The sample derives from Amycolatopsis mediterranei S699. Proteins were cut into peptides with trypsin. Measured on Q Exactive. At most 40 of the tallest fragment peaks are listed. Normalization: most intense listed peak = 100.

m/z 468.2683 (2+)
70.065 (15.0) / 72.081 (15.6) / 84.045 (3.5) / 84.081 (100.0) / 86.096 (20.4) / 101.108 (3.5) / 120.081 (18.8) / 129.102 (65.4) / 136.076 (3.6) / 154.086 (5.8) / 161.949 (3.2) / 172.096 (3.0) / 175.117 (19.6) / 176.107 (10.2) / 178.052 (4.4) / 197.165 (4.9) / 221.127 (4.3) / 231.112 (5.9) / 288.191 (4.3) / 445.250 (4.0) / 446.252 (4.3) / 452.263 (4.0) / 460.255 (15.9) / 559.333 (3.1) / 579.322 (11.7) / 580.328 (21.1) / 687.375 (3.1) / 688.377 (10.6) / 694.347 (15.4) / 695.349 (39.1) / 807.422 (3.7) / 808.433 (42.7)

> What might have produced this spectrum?
1. KLDQLYR [confident, 98%]

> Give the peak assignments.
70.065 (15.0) ? / 72.081 (15.6) ? / 84.045 (3.5) imm(Q-NH3) / 84.081 (100.0) imm(K-NH3) / 86.096 (20.4) imm(L/I) / 101.108 (3.5) a1 / 120.081 (18.8) ? / 129.102 (65.4) ? / 136.076 (3.6) imm(Y) / 154.086 (5.8) ? / 161.949 (3.2) ? / 172.096 (3.0) ? / 175.117 (19.6) y1 / 176.107 (10.2) ? / 178.052 (4.4) ? / 197.165 (4.9) ? / 221.127 (4.3) ? / 231.112 (5.9) ? / 288.191 (4.3) ? / 445.250 (4.0) ? / 446.252 (4.3) ? / 452.263 (4.0) ? / 460.255 (15.9) ? / 559.333 (3.1) ? / 579.322 (11.7) y4 / 580.328 (21.1) ? / 687.375 (3.1) ? / 688.377 (10.6) ? / 694.347 (15.4) y5 / 695.349 (39.1) ? / 807.422 (3.7) y6 / 808.433 (42.7) ?

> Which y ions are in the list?
y1, y4, y5 and y6.

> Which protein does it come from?
Ribonucleoside-diphosphate reductase (RAM_14635, A0A9R0U8C9), residues 871 to 877.

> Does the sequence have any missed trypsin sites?
Number missed: 1, directly after K1.